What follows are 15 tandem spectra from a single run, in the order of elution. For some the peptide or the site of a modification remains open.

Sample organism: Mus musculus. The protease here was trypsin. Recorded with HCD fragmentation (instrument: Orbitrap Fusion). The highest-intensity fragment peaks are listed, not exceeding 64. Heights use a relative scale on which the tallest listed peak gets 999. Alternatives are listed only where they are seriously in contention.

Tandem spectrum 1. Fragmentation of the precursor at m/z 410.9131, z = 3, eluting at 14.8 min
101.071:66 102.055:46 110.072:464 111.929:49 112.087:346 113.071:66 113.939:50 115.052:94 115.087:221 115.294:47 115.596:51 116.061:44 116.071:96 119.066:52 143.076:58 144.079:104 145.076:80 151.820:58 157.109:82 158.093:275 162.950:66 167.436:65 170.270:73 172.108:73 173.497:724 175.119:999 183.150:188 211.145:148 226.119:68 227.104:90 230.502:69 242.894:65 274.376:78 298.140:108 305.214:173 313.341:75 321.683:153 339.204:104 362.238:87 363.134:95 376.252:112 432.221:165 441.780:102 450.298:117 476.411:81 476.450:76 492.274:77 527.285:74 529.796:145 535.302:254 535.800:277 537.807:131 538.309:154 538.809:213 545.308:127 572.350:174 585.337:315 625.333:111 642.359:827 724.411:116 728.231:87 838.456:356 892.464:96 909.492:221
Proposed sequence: (+304.21)-AGRPLQER
Conf.: 0.85
Chemical formula: C46[13C]7H92N16[15N]2O15
Calculated monoisotopic mass: 1229.7165 Da
Precursor mass error: +0.8 ppm
Fragment assignments: 101.07 (imm(Q)) | 102.06 (imm(E)) | 112.09 (imm(R-NH3)) | 157.11 (y1-H2O) | 158.09 (y1-NH3) | 175.12 (y1) | 305.21 (cleaved tag) | 321.68 (y5²⁺) | 339.20 (PLQ internal) | 376.25 (b1) | 432.22 (y3) | 545.31 (y4) | 572.35 (b3-NH3) | 625.33 (y5-NH3) | 642.36 (y5) | 838.46 (y7-NH3)

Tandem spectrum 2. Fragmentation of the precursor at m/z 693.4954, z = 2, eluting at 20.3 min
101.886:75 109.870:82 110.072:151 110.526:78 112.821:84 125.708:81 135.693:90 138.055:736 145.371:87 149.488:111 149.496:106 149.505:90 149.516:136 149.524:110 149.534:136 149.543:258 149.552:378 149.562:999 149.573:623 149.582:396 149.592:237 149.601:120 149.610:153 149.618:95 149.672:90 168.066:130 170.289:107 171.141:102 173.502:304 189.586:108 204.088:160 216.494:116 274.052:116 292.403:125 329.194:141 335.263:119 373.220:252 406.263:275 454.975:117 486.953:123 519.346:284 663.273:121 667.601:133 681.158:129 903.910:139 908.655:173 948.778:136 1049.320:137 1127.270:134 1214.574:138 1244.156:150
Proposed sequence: no confident match

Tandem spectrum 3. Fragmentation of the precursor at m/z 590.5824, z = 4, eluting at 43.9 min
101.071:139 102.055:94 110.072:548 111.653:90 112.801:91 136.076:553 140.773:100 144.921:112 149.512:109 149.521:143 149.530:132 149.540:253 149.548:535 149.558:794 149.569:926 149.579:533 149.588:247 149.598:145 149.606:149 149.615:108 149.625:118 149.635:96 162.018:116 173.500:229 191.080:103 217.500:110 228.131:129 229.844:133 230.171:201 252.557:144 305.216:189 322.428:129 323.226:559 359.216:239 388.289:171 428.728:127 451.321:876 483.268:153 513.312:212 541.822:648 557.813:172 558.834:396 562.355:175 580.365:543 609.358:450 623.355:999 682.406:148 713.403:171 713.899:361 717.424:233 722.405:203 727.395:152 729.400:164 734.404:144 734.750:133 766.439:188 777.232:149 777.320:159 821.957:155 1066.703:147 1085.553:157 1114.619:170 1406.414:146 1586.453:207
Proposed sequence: unassigned

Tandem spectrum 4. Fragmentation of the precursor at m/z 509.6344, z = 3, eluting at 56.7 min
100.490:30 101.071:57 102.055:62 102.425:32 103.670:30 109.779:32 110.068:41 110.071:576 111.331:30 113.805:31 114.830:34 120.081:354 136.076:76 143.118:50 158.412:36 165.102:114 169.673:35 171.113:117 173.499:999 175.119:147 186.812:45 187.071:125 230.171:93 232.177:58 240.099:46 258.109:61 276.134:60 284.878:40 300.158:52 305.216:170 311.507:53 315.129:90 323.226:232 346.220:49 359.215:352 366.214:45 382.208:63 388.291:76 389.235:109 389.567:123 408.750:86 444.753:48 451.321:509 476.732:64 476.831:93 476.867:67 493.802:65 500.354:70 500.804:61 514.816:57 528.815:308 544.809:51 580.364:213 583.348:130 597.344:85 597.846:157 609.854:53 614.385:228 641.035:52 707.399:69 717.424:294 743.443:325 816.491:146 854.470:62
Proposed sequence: unidentified

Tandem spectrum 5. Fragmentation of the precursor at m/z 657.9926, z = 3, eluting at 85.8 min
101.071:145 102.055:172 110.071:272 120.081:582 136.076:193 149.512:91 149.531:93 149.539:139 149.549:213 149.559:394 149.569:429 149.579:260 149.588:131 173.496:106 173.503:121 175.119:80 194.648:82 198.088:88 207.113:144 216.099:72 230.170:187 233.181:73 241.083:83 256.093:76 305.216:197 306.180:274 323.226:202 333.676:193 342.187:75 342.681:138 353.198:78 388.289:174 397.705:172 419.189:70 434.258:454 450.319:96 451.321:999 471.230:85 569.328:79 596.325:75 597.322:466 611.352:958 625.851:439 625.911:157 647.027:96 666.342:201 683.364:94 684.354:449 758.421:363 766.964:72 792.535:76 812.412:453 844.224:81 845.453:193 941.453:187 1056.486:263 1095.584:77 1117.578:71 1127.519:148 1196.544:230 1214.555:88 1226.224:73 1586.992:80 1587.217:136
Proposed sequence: (+304.21)-EYSQEDASFC(+57.02)K(+304.21)
Conf.: 0.99
Chemical formula: C73[13C]14H132N16[15N]4O29S
Calculated monoisotopic mass: 1970.9541 Da
Precursor mass error: +1.0 ppm
Fragment assignments: 101.07 (imm(Q)) | 102.06 (imm(E)) | 120.08 (imm(F)) | 136.08 (imm(Y)) | 198.09 (SQ-H2O internal) | 216.10 (SQ internal) | 305.22 (cleaved tag) | 306.18 (y2²⁺) | 434.26 (b1) | 451.32 (y1) | 569.33 (a2) | 597.32 (b2) | 611.35 (y2) | 666.34 (b3-H2O) | 684.35 (b3) | 758.42 (y3) | 812.41 (b4) | 845.45 (y4) | 941.45 (b5) | 1056.49 (b6) | 1127.52 (b7) | 1196.54 (b8-H2O) | 1214.56 (b8)

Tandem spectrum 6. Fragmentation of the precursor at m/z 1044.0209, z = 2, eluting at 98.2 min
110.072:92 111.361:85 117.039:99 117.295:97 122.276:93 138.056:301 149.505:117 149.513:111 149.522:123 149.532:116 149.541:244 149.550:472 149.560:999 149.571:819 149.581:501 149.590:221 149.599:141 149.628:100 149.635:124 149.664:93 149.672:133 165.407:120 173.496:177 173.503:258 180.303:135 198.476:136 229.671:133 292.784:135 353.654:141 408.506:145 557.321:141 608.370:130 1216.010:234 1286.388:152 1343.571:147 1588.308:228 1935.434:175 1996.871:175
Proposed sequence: unassigned

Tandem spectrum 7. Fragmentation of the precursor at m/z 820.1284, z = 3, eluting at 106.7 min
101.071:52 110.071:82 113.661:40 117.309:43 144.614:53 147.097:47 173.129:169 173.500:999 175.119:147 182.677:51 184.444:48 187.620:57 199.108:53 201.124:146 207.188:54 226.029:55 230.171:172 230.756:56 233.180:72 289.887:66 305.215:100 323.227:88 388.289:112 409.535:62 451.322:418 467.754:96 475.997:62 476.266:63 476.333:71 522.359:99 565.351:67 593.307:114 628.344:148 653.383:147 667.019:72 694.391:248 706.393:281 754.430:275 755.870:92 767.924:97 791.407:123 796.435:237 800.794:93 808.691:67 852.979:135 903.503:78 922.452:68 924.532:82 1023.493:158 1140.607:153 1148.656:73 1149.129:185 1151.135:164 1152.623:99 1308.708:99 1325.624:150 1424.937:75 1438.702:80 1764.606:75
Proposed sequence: (+304.21)-YK(+304.21)EQTEFGITSDK(+304.21)
Conf.: 0.99
Chemical formula: C92[13C]21H179N19[15N]6O34
Calculated monoisotopic mass: 2457.3573 Da
Precursor mass error: +2.5 ppm
Fragment assignments: 101.07 (imm(Q)) | 305.22 (cleaved tag) | 451.32 (y1) | 653.38 (y3) | 694.39 (b6²⁺) | 754.43 (y4) | 767.92 (b7²⁺) | 796.44 (b8²⁺) | 852.98 (b9²⁺) | 903.50 (b10²⁺) | 924.53 (y6)

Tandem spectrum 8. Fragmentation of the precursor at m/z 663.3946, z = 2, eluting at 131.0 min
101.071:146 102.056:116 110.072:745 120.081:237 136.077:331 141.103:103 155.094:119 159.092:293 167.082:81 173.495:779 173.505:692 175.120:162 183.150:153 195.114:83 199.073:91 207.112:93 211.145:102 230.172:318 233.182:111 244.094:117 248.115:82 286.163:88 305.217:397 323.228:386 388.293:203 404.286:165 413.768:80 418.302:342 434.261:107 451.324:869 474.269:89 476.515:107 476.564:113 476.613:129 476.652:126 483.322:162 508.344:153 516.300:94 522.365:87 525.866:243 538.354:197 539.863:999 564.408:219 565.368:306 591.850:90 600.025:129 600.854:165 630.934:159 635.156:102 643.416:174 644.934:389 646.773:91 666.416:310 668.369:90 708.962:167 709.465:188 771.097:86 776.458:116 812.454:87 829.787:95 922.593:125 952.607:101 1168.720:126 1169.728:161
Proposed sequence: no reliable match

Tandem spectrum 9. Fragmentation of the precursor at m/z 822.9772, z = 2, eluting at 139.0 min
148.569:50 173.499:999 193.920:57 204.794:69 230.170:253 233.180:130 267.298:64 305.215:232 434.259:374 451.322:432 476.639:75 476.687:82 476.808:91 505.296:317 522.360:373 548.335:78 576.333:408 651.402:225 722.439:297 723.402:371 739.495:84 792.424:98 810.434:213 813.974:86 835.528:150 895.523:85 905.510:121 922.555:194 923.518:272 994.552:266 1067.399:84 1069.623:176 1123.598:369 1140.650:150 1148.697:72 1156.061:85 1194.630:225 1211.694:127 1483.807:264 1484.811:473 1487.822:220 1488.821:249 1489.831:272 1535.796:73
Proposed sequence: (+304.21)-EAAFSLAEAK(+304.21)
Conf.: 0.99
Chemical formula: C62[13C]14H123N13[15N]4O22
Calculated monoisotopic mass: 1643.9380 Da
Precursor mass error: +1.1 ppm
Fragment assignments: 305.22 (cleaved tag) | 434.26 (b1) | 451.32 (y1) | 505.30 (b2) | 522.36 (y2) | 548.34 (a3) | 576.33 (b3) | 651.40 (y3) | 722.44 (y4) | 723.40 (b4) | 792.42 (b5-H2O) | 810.43 (b5) | 813.97 (precursor-H2O²⁺) | 835.53 (y5) | 895.52 (a6) | 905.51 (b6-H2O) | 922.56 (y6) | 923.52 (b6) | 994.55 (b7) | 1069.62 (y7) | 1123.60 (b8) | 1194.63 (b9) | 1211.69 (y9)

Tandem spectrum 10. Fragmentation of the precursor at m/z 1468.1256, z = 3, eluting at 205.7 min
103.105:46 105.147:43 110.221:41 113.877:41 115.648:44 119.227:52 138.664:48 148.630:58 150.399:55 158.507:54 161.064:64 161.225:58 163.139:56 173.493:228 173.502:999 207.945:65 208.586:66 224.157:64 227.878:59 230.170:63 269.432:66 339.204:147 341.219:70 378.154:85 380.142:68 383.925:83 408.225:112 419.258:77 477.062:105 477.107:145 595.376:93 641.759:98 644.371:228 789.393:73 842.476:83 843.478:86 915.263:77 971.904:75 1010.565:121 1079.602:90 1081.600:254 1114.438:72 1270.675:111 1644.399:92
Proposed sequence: not identified

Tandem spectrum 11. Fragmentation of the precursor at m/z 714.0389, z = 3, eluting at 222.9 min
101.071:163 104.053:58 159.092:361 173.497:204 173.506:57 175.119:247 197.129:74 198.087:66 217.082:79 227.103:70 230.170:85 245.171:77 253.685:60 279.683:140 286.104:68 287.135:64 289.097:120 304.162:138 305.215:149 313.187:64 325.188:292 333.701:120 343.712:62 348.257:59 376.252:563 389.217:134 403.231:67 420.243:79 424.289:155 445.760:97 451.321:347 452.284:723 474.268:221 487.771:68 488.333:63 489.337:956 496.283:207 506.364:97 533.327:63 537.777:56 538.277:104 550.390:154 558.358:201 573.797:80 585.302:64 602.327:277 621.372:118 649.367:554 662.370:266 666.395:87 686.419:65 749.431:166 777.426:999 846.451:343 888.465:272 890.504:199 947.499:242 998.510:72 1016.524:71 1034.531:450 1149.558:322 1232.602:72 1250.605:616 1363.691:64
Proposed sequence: (+304.21)-ALC(+57.02)QITDSTMLQAVER
Conf.: 0.99
Chemical formula: C83[13C]7H155N23[15N]2O30S2
Calculated monoisotopic mass: 2139.0989 Da
Precursor mass error: -1.9 ppm
Fragment assignments: 101.07 (imm(Q)) | 104.05 (imm(M)) | 175.12 (y1) | 217.08 (TD internal) | 287.14 (y2-NH3) | 289.10 (C(+57.02)Q internal) | 304.16 (y2) | 305.22 (cleaved tag) | 313.19 (LQA internal) | 348.26 (a1) | 376.25 (b1) | 403.23 (y3) | 474.27 (y4) | 489.34 (b2) | 585.30 (y5-NH3) | 602.33 (y5) | 621.37 (a3) | 649.37 (b3) | 749.43 (a4) | 777.43 (b4) | 846.45 (y7) | 890.50 (b5) | 947.50 (y8) | 1016.52 (y9-H2O) | 1034.53 (y9) | 1149.56 (y10) | 1232.60 (y11-H2O) | 1250.61 (y11) | 1363.69 (y12)

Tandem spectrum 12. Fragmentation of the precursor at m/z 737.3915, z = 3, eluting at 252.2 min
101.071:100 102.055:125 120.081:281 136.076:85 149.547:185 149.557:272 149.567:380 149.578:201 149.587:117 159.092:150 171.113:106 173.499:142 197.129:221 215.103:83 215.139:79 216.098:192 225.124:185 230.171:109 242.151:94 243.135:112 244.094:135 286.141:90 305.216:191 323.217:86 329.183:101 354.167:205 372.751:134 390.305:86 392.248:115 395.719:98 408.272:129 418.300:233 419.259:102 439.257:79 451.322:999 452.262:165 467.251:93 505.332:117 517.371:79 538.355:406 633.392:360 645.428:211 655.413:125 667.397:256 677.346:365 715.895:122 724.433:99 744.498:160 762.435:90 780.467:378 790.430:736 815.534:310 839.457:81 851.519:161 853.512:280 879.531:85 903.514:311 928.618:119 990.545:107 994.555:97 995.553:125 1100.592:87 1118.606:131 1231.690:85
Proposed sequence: not identified

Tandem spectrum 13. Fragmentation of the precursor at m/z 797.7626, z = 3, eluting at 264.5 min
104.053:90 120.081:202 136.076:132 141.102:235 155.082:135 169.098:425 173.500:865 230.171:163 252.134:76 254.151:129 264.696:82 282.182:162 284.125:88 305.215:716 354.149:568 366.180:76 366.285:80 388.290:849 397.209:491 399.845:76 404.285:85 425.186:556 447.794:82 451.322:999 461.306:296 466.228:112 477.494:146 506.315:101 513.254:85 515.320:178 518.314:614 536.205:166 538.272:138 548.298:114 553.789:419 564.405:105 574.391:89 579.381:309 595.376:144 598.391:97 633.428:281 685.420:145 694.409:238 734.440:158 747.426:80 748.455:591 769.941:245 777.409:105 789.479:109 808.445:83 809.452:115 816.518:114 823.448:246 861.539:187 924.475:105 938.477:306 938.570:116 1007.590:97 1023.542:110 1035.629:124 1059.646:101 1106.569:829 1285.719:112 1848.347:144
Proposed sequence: unknown

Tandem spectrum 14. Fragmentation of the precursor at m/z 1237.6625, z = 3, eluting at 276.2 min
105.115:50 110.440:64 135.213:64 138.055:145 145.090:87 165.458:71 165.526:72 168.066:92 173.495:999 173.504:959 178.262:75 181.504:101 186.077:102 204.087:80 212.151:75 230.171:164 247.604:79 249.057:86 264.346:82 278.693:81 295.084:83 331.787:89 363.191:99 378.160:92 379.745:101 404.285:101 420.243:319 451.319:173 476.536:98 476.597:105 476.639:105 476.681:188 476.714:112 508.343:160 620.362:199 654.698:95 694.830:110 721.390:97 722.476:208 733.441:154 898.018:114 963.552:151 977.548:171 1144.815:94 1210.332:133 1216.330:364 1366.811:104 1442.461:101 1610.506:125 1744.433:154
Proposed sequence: (+304.21)-DVTLPLEAERPLVTDMTPSLETEM(+15.99)TLGK(+304.21)
Conf.: 0.60
Next best: (+304.21)-DVTLPLEAERPLVTDM(+15.99)TPSLETEMTLGK(+304.21) 0.30
The peaks do not settle the modification site.
Fragment assignments (best match): 420.24 (b1) | 451.32 (y1) | 508.34 (y2) | 620.36 (b3) | 722.48 (y4) | 733.44 (b4) | 977.55 (b15²⁺) | 1216.33 (precursor-CH4SO³⁺)

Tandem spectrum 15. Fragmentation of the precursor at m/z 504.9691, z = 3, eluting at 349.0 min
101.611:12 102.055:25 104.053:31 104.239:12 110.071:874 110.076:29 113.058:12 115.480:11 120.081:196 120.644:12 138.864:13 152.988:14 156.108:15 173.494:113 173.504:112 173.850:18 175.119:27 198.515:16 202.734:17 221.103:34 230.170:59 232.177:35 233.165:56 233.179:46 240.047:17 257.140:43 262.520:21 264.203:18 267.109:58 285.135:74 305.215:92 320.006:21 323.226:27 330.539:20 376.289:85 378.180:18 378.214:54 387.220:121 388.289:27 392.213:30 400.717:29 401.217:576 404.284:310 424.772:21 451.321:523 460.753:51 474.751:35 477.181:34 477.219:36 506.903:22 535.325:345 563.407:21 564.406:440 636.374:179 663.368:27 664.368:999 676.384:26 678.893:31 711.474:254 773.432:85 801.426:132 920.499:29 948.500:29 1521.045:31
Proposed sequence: unidentified